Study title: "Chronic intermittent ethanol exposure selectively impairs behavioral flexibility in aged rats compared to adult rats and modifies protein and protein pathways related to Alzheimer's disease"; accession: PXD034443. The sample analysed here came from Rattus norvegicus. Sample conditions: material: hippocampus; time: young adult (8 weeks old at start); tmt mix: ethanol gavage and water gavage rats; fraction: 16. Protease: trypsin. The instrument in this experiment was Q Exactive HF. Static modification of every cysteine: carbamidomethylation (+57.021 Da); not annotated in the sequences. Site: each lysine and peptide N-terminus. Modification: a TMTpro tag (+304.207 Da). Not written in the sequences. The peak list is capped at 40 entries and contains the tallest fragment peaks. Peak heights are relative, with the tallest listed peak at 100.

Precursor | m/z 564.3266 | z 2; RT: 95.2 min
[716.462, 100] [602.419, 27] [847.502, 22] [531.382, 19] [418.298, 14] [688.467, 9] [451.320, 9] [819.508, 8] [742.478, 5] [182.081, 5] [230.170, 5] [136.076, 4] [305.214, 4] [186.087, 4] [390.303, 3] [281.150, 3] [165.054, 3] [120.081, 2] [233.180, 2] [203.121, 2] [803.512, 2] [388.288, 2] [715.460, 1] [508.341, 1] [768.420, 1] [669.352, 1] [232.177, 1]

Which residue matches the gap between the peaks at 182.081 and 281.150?
The gap equals 99.069 and corresponds to valine (V), which has a residue mass of 99.068.

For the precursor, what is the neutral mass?
1126.639 Da, found by subtracting 1.00728 from the m/z and multiplying the difference by 2.

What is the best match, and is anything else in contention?
LLANMVY
Match probability: 99%

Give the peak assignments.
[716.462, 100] [b4] [602.419, 27] [b3] [847.502, 22] [b5] [531.382, 19] [b2] [418.298, 14] [b1] [688.467, 9] [a4] [451.320, 9] [?] [819.508, 8] [a5] [742.478, 5] [?] [182.081, 5] [y1] [230.170, 5] [?] [136.076, 4] [Imm-Y] [305.214, 4] [intact tag] [186.087, 4] [internal-AN] [390.303, 3] [a1] [281.150, 3] [y2] [165.054, 3] [?] [120.081, 2] [?] [233.180, 2] [?] [203.121, 2] [?] [803.512, 2] [?] [388.288, 2] [?] [715.460, 1] [?] [508.341, 1] [?] [768.420, 1] [?] [669.352, 1] [?] [232.177, 1] [?]

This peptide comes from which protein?
Proteasome subunit beta type-5 (Psmb5, P28075), residues 141 to 147.

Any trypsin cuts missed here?
Missed cleavages: none.

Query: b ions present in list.
b1, b2, b3, b4 and b5.